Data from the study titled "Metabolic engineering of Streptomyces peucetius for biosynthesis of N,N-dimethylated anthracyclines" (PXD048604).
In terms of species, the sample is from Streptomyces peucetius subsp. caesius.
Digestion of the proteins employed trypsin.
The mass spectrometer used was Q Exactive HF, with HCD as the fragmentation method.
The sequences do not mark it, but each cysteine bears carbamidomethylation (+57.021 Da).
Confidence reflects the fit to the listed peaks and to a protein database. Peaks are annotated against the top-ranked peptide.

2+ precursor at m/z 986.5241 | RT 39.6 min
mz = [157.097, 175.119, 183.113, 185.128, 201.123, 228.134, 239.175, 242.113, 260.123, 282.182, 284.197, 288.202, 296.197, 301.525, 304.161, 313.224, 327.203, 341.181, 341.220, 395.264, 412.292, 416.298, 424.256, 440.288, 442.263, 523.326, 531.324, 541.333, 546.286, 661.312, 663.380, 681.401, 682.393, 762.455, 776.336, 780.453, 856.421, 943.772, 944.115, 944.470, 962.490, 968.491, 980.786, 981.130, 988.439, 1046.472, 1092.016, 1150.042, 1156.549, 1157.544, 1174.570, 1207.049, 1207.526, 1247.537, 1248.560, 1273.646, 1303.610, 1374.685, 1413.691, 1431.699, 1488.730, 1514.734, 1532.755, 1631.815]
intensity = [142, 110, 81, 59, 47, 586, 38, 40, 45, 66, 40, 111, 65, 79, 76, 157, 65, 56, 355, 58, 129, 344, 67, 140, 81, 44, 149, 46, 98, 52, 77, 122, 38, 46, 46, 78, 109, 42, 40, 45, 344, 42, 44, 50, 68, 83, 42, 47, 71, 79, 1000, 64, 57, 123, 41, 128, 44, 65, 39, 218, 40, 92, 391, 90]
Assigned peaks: 157.10 [b2], 183.11 [internal-VT-H2O], 185.13 [internal-AL], 201.12 [internal-VT], 228.13 [b3], 242.11 [internal-TGT-H2O], 260.12 [internal-TGT], 284.20 [internal-VAL], 313.22 [a4], 341.22 [b4], 412.29 [a5], 416.30 [y3], 440.29 [b5], 523.33 [b6-H2O], 531.32 [y4], 541.33 [b6], 944.47 [y9-H2O], 962.49 [y9], 1156.55 [y11-H2O], 1157.54 [y11-NH3], 1174.57 [y11], 1273.65 [y12], 1374.69 [y13], 1413.69 [y14-H2O], 1431.70 [y14], 1514.73 [y15-H2O], 1532.76 [y15], 1631.82 [y16]
Candidate peptides:
1) GVALVTGTVPDGTSADDLRK: very strong
Mods: none
Elemental formula: C83H142N24O31
Precursor error: +3.2 ppm
Matched intensity: 68%